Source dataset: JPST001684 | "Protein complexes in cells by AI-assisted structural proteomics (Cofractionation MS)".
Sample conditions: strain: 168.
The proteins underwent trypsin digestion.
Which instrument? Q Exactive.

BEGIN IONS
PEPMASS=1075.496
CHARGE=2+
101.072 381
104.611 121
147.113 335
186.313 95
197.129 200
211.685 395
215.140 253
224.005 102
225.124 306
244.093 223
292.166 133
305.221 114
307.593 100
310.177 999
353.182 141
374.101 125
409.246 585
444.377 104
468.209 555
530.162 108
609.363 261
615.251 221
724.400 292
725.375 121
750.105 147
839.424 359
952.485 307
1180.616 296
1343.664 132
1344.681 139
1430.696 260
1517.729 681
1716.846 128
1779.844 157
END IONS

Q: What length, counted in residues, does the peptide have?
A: Its length is 18 residues.

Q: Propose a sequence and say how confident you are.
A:
1. ELQDM(ox)SSYDLLDDSIVYK: 99%

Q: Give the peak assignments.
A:
310.18: y2+
1517.73: y13+
409.25: y3+
468.21: b4-H2O+
101.07: Imm-Q
839.42: y7+
147.11: y1+
952.49: y8+
225.12: b2-H2O+
1180.62: y10+
724.40: y6+
609.36: y5+
1430.70: y12+
215.14: a2+
244.09: int QD
615.25: b5-H2O+
353.18: b3-H2O+
292.17: y2-H2O+
1343.66: y11+

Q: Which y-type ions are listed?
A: y1, y2, y3, y5, y6, y7, y8, y10, y11, y12 and y13.

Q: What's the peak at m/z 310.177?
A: That peak, m/z 310.177, is y2+: the last 2 residues (YK), charge 1+.

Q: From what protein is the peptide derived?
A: DNA integrity scanning protein DisA (disA, P37573), residues 258 to 275.

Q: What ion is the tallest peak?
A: That peak, m/z 310.177, is y2+: the last 2 residues (YK), charge 1+.